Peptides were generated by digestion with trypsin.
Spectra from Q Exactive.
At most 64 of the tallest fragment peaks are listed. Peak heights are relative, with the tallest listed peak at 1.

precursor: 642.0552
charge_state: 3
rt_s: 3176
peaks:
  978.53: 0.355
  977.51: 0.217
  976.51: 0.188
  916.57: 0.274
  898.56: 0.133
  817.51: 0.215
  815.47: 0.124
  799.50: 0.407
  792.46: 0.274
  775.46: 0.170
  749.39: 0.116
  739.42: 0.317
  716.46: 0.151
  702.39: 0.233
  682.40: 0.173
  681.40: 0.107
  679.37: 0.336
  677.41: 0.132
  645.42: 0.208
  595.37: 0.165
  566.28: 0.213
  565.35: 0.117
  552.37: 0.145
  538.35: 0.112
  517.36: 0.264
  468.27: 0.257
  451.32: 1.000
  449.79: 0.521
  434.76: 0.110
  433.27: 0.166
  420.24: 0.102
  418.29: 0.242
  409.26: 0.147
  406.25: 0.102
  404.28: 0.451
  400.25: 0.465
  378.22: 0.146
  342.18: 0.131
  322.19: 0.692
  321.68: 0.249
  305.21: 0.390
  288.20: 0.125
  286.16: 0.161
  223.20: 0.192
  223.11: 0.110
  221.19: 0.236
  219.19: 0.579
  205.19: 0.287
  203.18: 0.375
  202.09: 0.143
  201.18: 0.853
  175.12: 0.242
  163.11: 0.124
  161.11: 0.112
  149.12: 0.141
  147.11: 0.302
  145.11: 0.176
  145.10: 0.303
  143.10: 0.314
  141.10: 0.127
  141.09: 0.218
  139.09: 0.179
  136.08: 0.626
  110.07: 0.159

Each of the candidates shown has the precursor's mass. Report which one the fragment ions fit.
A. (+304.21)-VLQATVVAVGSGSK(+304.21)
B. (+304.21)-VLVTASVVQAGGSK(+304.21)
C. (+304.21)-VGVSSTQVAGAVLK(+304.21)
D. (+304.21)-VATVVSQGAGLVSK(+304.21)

A, sequence (+304.21)-VLQATVVAVGSGSK(+304.21). b and y ions matched: 11 for A, 5 for B, 2 for C and 3 for D.

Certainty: very high
Ions assigned: 305.21 = cleaved tag; 404.28 = b1; 451.32 = y1; 517.36 = b2; 538.35 = y2; 595.37 = y3; 645.42 = b3; 682.40 = y4; 716.46 = b4; 739.42 = y5; 799.50 = b5-H2O; 817.51 = b5; 898.56 = b6-H2O; 916.57 = b6